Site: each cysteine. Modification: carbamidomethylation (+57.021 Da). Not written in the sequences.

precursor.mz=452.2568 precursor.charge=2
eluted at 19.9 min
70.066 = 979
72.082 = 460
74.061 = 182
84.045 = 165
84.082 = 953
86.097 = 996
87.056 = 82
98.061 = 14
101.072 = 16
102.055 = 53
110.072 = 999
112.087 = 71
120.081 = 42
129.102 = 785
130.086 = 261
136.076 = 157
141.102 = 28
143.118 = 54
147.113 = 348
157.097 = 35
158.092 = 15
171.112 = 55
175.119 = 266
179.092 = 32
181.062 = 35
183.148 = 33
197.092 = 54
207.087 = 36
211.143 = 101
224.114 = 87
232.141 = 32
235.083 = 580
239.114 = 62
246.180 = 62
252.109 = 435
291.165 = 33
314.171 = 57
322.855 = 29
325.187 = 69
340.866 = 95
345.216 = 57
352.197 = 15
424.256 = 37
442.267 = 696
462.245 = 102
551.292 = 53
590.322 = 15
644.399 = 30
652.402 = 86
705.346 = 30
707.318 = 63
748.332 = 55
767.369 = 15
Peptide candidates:
* NHPLPPTK (prob. 95%)
Formula: C41H66N12O11 | Neutral mass: 902.499 Da
Interpreted peaks: 70.066 immonium P | 74.061 immonium T | 84.082 immonium K-17 | 86.097 immonium L/I | 87.056 a1 | 110.072 immonium H | 129.102 y1-18 | 130.086 y1-17 | 147.113 y1 | 183.148 internal PL-28 | 211.143 internal PL | 224.114 a2 | 235.083 b2-17 | 252.109 b2 | 345.216 y3 | 424.256 y4-18 | 442.267 y4 | 462.245 b4 | 652.402 y6

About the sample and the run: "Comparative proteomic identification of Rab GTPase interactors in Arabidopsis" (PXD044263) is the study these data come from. Organism of origin: Arabidopsis thaliana. Recorded for this sample: strain: Col-0; material: roots; treatment: naphthyl acetic acid; dose: 5 µM; time: 3 days after treatment (17 days growth); medium: 0.3x Murashige and Skoog, 1% sucrose, liquid; extract: anti-GFP co-immunoprecipitation of crosslinked microsomes. Proteolytic enzyme: trypsin. The instrument in this experiment was Q Exactive.